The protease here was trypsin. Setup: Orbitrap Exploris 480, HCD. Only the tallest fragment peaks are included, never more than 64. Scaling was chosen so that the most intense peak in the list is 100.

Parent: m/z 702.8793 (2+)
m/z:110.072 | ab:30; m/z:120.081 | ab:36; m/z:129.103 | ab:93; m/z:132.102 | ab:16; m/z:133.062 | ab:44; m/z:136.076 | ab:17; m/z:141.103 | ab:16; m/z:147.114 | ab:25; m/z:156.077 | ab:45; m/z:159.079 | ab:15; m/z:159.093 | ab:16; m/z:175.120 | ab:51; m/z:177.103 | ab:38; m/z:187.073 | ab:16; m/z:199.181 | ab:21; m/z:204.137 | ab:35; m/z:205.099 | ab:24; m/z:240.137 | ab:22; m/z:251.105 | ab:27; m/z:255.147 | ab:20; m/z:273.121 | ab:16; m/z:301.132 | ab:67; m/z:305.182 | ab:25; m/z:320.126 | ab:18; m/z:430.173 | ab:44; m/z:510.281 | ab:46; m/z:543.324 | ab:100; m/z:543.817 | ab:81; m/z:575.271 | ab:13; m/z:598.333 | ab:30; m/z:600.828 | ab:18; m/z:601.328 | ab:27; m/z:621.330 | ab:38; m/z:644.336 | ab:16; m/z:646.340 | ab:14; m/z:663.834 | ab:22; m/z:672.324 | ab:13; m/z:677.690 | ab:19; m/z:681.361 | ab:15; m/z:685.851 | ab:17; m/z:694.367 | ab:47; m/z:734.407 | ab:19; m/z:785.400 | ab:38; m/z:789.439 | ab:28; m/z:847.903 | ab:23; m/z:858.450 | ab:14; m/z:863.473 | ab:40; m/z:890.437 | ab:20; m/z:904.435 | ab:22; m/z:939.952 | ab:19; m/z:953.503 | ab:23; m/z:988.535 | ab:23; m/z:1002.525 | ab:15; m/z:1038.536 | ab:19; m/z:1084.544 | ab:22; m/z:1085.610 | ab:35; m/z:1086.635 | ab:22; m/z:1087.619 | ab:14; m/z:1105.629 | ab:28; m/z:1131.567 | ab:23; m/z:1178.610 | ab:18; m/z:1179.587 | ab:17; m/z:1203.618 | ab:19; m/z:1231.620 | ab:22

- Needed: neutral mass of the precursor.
  Using (m/z − 1.00728) × 2, the mass is 1403.744 Da.

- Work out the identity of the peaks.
  147.114 (y1+); 204.137 (y2+); 305.182 (y3+); 789.439 (y7+); 1085.610 (y10+); 543.324 (y10++); 600.828 (y11++); 205.099 (b2+); 320.126 (b3+); 858.450 (b8+); 129.103 (y1-H2O+); 177.103 (a2+); 694.367 (precursor-NH3++); 120.081 (immonium F); 601.328 (y11++ 13C)

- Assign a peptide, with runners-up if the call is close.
  GFDPAKEIELTGK
Reliability: 99%

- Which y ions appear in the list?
  y1, y2, y3, y7, y10 and y11.

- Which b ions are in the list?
  b2, b3 and b8.

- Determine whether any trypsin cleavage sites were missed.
  The enzyme failed to cut after K6, giving a count of 1.